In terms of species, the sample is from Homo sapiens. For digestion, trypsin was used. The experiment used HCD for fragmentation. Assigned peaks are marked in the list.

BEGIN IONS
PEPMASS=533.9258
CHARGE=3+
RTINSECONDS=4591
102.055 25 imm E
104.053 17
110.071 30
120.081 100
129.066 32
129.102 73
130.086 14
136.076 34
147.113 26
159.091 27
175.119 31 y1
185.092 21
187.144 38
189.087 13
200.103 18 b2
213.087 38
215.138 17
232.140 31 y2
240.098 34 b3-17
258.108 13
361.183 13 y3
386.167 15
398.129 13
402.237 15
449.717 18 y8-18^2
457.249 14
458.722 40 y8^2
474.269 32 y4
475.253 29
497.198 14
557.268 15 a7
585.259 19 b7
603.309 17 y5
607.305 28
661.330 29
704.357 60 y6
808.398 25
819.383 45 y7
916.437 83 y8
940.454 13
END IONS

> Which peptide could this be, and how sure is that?
AQGGDGVVPDTELEGR (confident)